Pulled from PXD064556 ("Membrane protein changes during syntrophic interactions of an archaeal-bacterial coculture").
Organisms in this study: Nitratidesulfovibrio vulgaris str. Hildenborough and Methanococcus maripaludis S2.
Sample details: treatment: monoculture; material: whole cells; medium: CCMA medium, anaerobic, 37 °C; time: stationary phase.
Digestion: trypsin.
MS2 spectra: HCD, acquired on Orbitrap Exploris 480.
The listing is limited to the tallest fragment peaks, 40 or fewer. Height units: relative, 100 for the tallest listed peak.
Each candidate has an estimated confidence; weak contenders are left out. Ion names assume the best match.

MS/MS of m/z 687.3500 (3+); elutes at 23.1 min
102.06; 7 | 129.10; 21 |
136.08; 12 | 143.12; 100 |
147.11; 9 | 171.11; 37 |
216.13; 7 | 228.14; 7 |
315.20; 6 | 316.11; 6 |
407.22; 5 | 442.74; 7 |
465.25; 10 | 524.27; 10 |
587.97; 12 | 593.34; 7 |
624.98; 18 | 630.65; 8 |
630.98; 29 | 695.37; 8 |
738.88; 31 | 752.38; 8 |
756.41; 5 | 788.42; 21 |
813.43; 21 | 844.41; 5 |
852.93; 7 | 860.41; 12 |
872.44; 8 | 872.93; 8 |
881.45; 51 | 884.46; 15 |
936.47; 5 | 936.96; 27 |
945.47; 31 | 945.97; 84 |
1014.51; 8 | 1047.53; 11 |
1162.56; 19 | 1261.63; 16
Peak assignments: y1 +K 147.11; y13^2 752.38; y15^2 +TD 860.41; y17^2 +GI 945.47; y17^3 630.65; b2 +AV 171.11; b3 +G 228.14; y1-18 129.10; y17-18^2 936.47; y17-17^2 936.96; a2 143.12; immonium E 102.06; immonium Y 136.08
Suggested sequence: AVGITDHADASNYKDLIEK (confidence 0.90)
Modified residues: none | Calculated mass: 2059.0222 Da | Mass error: +2.9 ppm | Share of listed intensity explained: 39% | Protein: Polymerase/histidinol phosphatase N-terminal domain-containing protein (MMP0129, Q6M0Y9) | Observed mass: 2059.028 Da | Order taken from the database: A1-V2, T5-D6, H7-E18